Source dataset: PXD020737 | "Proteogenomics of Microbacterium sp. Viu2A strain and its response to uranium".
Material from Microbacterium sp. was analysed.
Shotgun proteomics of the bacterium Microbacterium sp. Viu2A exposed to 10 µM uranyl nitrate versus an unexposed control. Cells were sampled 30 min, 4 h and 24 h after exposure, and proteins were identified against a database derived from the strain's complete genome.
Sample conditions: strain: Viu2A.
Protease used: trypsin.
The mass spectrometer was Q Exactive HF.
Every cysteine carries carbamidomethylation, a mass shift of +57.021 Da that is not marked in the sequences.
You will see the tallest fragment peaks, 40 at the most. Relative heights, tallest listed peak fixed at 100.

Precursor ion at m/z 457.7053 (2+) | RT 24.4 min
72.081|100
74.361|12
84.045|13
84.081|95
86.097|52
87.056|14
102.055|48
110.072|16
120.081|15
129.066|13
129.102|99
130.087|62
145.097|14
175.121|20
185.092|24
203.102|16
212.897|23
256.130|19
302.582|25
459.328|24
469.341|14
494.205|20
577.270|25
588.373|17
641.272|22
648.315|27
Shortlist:
1) TTAFGM(ox)DR [0.99]
Formula: C37H59N11O14S
Theoretical neutral mass: 913.3964 Da
Mass error: -0.3 ppm
Intensity explained: 23%
Cleavages seen: 4 of 7
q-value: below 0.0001
Observed mass: 913.396 Da
Order taken from the database: G5-D7
Peak annotations:
| m/z | ion |
|---|---|
| 175.121 | y1 |
| 494.205 | y4 |
| 641.272 | y5 |
| 203.102 | b2 |
| 577.270 | y5-CH4SO |
| 648.315 | y6-CH4SO |
| 185.092 | b2-H2O |
| 256.130 | b3-H2O |
| 120.081 | immonium F |